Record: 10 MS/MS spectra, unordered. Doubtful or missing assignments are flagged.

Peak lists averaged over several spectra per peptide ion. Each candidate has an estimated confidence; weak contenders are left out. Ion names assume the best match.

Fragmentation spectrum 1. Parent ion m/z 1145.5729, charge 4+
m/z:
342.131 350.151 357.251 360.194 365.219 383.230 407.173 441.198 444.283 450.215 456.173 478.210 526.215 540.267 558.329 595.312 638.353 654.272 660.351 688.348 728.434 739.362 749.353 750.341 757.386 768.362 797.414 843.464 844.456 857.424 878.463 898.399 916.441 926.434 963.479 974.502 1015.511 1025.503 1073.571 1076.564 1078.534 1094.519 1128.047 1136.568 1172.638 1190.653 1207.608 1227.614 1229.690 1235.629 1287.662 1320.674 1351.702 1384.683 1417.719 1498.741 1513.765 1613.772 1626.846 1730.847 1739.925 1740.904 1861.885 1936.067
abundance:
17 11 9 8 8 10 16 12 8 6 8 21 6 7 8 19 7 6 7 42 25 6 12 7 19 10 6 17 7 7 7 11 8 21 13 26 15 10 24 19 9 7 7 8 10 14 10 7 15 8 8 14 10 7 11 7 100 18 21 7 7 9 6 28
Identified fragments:
| m/z | ion |
|---|---|
| 342.13 | internal-PED |
| 350.15 | b2 |
| 357.25 | y3 |
| 407.17 | b3 |
| 441.20 | internal-PEDV |
| 444.28 | y4 |
| 450.22 | a4 |
| 456.17 | internal-PDDQ |
| 478.21 | b4 |
| 526.22 | internal-PTPDD |
| 540.27 | internal-PEDVV |
| 558.33 | y5 |
| 654.27 | internal-PTPDDQ |
| 660.35 | a6 |
| 688.35 | b6 |
| 728.43 | y7 |
| 757.39 | y14(2+) |
| 843.46 | y8 |
| 844.46 | y8 iso1 |
| 916.44 | b8 |
| 974.50 | y9 |
| 1015.51 | b9 |
| 1073.57 | y10 |
| 1172.64 | y11 |
| 1287.66 | y12 |
| 1351.70 | y25(2+) |
| 1513.77 | y14 |
| 1613.77 | b15-18 |
| 1626.85 | y15 |
| 1730.85 | b16 |
| 1739.93 | y16 |
| 1740.90 | y16 iso1 |
| 1936.07 | y18 |
Peptide: YWGAPIPMVTLEDGTVM[Oxidation]PTPDDQLPVILPEDVVMDGINSPIK
Assignment confidence: very strong, 98%
Molecular formula: C206H324N46O65S3; Share of listed intensity explained: 64%

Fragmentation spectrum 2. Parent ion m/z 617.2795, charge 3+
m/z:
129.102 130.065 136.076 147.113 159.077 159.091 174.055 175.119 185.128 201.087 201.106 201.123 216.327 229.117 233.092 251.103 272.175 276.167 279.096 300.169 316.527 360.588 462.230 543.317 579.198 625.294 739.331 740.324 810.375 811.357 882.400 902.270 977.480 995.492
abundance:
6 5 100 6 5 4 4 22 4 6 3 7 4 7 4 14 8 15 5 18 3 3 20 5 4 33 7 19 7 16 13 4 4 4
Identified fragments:
| m/z | ion |
|---|---|
| 136.08 | immonium Y |
| 175.12 | y1 |
| 185.13 | internal-LA |
| 201.12 | internal-N[Deamidated]I-28 |
| 229.12 | internal-N[Deamidated]I |
| 251.10 | a2 |
| 276.17 | y2 |
| 279.10 | b2 |
| 462.23 | y4 |
| 579.20 | b5 |
| 625.29 | y5 |
| 740.32 | y6 |
| 811.36 | y7 |
| 882.40 | y8 |
| 977.48 | y9-18 |
| 995.49 | y9 |
Peptide: YDANN[Deamidated]IYLAAN[Deamidated]YGETR
Assignment confidence: weak, 60%
Not ruled out: YDAN[Deamidated]NIYLAAN[Deamidated]YGETR [weak, 40%]
Too few site-determining ions to place the modification firmly.
From protein: Outer membrane porin F (ompF, P02931)

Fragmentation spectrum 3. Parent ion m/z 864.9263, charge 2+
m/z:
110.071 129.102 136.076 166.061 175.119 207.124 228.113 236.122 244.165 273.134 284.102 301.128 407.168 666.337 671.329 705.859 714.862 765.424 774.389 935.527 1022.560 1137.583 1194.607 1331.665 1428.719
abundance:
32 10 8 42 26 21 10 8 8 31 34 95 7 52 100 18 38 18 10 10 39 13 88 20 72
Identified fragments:
| m/z | ion |
|---|---|
| 110.07 | immonium H |
| 136.08 | immonium Y |
| 175.12 | y1 |
| 273.13 | a2 |
| 301.13 | b2 |
| 407.17 | internal-PHGD |
| 666.34 | y12(2+) |
| 705.86 | y13-18(2+) |
| 714.86 | y13(2+) |
| 765.42 | y6 |
| 774.39 | y14-18(2+) |
| 935.53 | y8 |
| 1022.56 | y9 |
| 1137.58 | y10 |
| 1194.61 | y11 |
| 1331.67 | y12 |
| 1428.72 | y13 |
Peptide: YHPHGDSAVYNTIVR
Assignment confidence: very strong, 99%
Molecular formula: C77H113N23O23; Share of listed intensity explained: 71%

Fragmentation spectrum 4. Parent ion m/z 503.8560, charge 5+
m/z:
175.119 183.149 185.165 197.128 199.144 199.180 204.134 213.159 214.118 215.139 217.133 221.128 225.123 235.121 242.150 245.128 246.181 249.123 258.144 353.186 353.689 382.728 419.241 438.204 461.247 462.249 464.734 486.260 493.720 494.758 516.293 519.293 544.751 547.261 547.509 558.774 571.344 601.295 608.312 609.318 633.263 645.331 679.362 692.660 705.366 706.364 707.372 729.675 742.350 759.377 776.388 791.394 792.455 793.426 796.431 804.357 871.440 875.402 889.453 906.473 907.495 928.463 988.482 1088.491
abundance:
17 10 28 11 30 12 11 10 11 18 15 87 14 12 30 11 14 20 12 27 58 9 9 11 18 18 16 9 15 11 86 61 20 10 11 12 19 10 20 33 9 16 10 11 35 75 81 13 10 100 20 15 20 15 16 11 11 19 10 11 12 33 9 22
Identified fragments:
| m/z | ion |
|---|---|
| 199.14 | b2 |
| 258.14 | y2-17 |
| 464.73 | y9(2+) |
| 519.29 | y4 |
| 544.75 | y10(2+) |
| 601.30 | y11(2+) |
| 692.66 | y19(3+) |
| 871.44 | y8 |
| 928.46 | y9 |
| 1088.49 | y10 |
Peptide: VVLQAATDHHLEIC[Carbamidomethyl]GGGTHPFQK
Assignment confidence: strong, 90%
Molecular formula: C110H171N33O33S; Share of listed intensity explained: 16%; From protein: Putative glutamate--cysteine ligase 2 (ybdK, P77213)

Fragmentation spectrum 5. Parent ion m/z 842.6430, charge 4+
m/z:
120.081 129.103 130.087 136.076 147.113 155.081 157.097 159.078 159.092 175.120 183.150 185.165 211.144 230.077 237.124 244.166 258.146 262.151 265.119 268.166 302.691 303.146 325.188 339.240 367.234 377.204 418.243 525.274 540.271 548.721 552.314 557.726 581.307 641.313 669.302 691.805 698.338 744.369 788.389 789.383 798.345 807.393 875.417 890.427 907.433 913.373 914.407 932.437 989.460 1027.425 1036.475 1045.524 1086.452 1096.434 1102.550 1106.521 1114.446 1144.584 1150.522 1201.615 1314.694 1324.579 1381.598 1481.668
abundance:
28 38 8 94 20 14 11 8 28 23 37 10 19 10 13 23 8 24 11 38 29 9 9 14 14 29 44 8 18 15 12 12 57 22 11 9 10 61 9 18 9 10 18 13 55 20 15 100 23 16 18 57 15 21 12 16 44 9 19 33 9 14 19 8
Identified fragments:
| m/z | ion |
|---|---|
| 136.08 | immonium Y |
| 159.09 | immonium W |
| 175.12 | y1 |
| 230.08 | internal-N[Deamidated]GG |
| 237.12 | a2 |
| 262.15 | y2 |
| 265.12 | b2 |
| 268.17 | internal-PGI |
| 325.19 | internal-PGIG |
| 418.24 | y4 |
| 552.31 | internal-PGIGVQ |
| 581.31 | y5 |
| 744.37 | y6 |
| 789.38 | b8-18 |
| 807.39 | b8 |
| 890.43 | b9-18 |
| 907.43 | y7 |
| 1036.48 | y8 |
| 1150.52 | y9 |
Peptide: YTN[Deamidated]GGLTVTPGIGVQWNSENQNEYYYGVSR
Assignment confidence: strong, 90%
Molecular formula: C149H215N39O51; Share of listed intensity explained: 38%; From protein: MltA-interacting protein (mipA, P0A908)

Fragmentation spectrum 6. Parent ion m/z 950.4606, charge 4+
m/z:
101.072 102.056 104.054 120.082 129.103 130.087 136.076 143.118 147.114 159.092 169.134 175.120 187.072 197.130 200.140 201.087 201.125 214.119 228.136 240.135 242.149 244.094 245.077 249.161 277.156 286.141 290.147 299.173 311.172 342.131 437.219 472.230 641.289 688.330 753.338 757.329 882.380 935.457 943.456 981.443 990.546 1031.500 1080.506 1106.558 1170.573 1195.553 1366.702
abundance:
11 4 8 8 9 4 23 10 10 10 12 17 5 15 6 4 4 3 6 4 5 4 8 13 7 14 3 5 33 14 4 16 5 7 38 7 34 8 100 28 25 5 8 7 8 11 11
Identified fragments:
| m/z | ion |
|---|---|
| 101.07 | immonium Q |
| 102.06 | immonium E |
| 104.05 | immonium M |
| 129.10 | y1-18 |
| 130.09 | y1-17 |
| 136.08 | immonium Y |
| 147.11 | y1 |
| 159.09 | immonium W |
| 249.16 | a2 |
| 277.16 | b2 |
| 299.17 | internal-GLQ |
| 311.17 | internal-PVN |
| 342.13 | internal-PED |
| 472.23 | y8(2+) |
| 641.29 | internal-PEDWL |
| 688.33 | y5 |
| 935.46 | b9 |
| 943.46 | y8 |
| 1031.50 | b10-17 |
| 1170.57 | y10 |
| 1366.70 | y12 |
Peptide: YIADSNSALLGLQPEDWLDMAEPVNIPGTSYQYK
Assignment confidence: weak, 60%

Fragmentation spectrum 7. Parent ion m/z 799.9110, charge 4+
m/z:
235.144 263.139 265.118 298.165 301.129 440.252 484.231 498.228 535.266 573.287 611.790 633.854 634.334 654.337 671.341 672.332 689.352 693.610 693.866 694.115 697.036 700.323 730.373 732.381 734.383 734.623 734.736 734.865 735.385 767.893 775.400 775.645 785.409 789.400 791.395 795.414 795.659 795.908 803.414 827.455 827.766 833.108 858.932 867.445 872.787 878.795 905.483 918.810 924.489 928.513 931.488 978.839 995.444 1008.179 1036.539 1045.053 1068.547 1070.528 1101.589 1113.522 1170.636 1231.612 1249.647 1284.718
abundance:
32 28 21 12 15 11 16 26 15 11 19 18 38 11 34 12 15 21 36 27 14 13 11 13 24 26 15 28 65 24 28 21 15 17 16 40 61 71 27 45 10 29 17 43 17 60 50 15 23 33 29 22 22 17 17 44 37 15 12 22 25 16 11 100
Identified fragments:
| m/z | ion |
|---|---|
| 235.14 | a2 |
| 263.14 | b2 |
| 498.23 | b8(2+) |
| 611.79 | b11(2+) |
| 672.33 | a5 |
| 693.61 | y24(4+) |
| 693.87 | y24(4+) iso1 |
| 694.12 | y24(4+) iso2 |
| 697.04 | y18(3+) |
| 700.32 | b5 |
| 732.38 | b13(2+) |
| 734.38 | y25(4+) |
| 734.62 | y25(4+) iso1 |
| 734.74 | y19(3+) |
| 734.87 | y25(4+) iso2 |
| 767.89 | y12(2+) |
| 795.41 | parent-18(4+) |
| 795.66 | parent-17(4+) |
| 795.91 | parent-17(4+) iso1 |
| 803.41 | y13(2+) |
| 833.11 | y22(3+) |
| 858.93 | y14-17(2+) |
| 867.45 | y14(2+) |
| 878.80 | y23(3+) |
| 924.49 | y24(3+) |
| 931.49 | y15(2+) |
| 978.84 | y25(3+) |
| 995.44 | b8 |
| 1008.18 | b26(3+) |
| 1036.54 | y18-17(2+) |
| 1045.05 | y18(2+) |
| 1101.59 | y19(2+) |
Peptide: VYYHHTGHIGGIKQATFEEMIARRPER
Assignment confidence: strong, 90%
Molecular formula: C142H218N44O39S; Share of listed intensity explained: 53%; From protein: Large ribosomal subunit protein uL13 (rplM, P0AA10)

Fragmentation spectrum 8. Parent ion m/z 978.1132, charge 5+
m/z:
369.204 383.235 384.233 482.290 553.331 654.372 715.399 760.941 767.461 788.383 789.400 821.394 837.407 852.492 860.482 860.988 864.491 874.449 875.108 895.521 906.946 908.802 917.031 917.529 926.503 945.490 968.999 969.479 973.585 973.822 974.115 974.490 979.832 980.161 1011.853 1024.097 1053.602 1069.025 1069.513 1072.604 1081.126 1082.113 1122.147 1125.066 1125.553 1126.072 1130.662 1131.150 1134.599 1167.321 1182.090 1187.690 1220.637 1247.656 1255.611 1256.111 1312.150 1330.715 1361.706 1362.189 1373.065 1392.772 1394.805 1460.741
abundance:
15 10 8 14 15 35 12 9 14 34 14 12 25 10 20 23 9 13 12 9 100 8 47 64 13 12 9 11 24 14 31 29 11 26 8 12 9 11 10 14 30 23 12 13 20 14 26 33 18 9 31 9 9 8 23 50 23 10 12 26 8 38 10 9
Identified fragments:
| m/z | ion |
|---|---|
| 369.20 | y3 |
| 384.23 | y7(2+) |
| 482.29 | y4 |
| 553.33 | y5 |
| 654.37 | y6 |
| 760.94 | y14(2+) |
| 767.46 | y7 |
| 860.48 | y16(2+) |
| 860.99 | y16(2+) iso1 |
| 895.52 | y8 |
| 917.03 | y17(2+) |
| 917.53 | y17(2+) iso1 |
| 973.59 | y18(2+) |
| 1024.10 | y19(2+) |
| 1053.60 | y10 |
| 1069.51 | b9-64 |
| 1072.60 | y20-17(2+) |
| 1081.13 | y20(2+) |
| 1122.15 | y21-17(2+) |
| 1130.66 | y21(2+) |
| 1131.15 | y21(2+) iso1 |
| 1392.77 | y13 |
Peptide: WKM[Oxidation]DGNKQEAALGAGAAHSEALNFIVNTILAQKPELSAQLTAIGHR
Assignment confidence: moderate, 80%
Not ruled out: W[Oxidation]KMDGNKQEAALGAGAAHSEALNFIVNTILAQKPELSAQLTAIGHR [very weak, 10%]
Too few site-determining ions to place the modification firmly.
From protein: Acetate kinase (ackA, P0A6A3)

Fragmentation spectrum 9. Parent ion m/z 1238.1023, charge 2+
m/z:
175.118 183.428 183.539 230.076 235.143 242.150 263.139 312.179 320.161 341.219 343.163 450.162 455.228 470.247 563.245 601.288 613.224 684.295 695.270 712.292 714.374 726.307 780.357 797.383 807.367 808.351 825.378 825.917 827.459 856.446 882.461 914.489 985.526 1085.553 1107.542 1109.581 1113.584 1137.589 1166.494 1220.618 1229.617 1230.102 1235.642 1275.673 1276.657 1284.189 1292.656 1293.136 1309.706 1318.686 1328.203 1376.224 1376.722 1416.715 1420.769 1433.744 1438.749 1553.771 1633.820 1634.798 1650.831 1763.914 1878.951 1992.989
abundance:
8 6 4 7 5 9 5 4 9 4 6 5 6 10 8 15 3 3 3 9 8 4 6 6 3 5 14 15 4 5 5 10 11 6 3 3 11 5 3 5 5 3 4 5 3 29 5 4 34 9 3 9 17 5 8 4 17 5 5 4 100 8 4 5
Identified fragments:
| m/z | ion |
|---|---|
| 175.12 | y1 |
| 230.08 | internal-NN[Deamidated] |
| 235.14 | a2 |
| 263.14 | b2 |
| 312.18 | y2 |
| 320.16 | b3 |
| 343.16 | internal-NN[Deamidated]I |
| 450.16 | internal-GYNN[Deamidated] |
| 470.25 | y4 |
| 601.29 | y5 |
| 684.30 | a6 |
| 695.27 | b6-17 |
| 712.29 | b6 |
| 714.37 | y6 |
| 797.38 | a7 |
| 807.37 | b7-18 |
| 808.35 | b7-17 |
| 825.38 | b7 |
| 825.92 | y15(2+) |
| 827.46 | y7 |
| 882.46 | y16(2+) |
| 914.49 | y8 |
| 985.53 | y9 |
| 1113.58 | y10 |
| 1166.49 | b10 |
| 1309.71 | y12 |
| 1438.75 | y13 |
| 1553.77 | y14 |
| 1650.83 | y15 |
| 1763.91 | y16 |
| 1878.95 | y17 |
| 1992.99 | y18 |
Peptide: VYGYNN[Deamidated]IPDEPVQASLIMGTHR
Assignment confidence: moderate, 75%
Not ruled out: VYGYN[Deamidated]NIPDEPVQASLIMGTHR [very weak, 25%]
Too few site-determining ions to place the modification firmly.
From protein: Phenylalanine--tRNA ligase beta subunit (pheT, P07395)

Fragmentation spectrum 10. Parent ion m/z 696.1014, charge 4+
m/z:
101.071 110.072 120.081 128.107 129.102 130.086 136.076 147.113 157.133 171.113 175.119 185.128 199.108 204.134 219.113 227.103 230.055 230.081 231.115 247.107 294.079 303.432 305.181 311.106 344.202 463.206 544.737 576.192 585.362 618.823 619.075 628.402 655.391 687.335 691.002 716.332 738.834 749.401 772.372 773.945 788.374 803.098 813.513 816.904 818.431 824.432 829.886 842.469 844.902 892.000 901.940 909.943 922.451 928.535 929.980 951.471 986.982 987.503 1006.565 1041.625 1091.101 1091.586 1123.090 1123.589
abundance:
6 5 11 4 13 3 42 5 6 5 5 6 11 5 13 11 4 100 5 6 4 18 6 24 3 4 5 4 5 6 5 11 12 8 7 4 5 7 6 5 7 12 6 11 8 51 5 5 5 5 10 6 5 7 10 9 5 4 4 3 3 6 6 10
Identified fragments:
| m/z | ion |
|---|---|
| 110.07 | immonium H |
| 129.10 | y1-18 |
| 130.09 | y1-17 |
| 136.08 | immonium Y |
| 147.11 | y1 |
| 204.13 | y2 |
| 247.11 | b2-64 |
| 305.18 | y3 |
| 311.11 | b2 |
| 576.19 | internal-PESM[Oxidation]D |
| 585.36 | y11(2+) |
| 628.40 | y6 |
| 773.95 | y14(2+) |
| 813.51 | y8 |
| 824.43 | y22(3+) |
| 842.47 | y15(2+) |
| 892.00 | y16(2+) |
| 928.54 | y9 |
| 1041.63 | y10 |
| 1091.10 | y20-64(2+) |
| 1091.59 | y20-64(2+) iso1 |
| 1123.09 | y20(2+) |
| 1123.59 | y20(2+) iso1 |
Peptide: YM[Oxidation]PESM[Oxidation]DIVHYVDKLDGKPLLTGK
Assignment confidence: very strong, 99%
Molecular formula: C124H197N29O39S2; Share of listed intensity explained: 38%; From protein: Glutaredoxin 2 (grxB, P0AC59)

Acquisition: The analysed material came from Escherichia coli. The peptide ions were fragmented by HCD.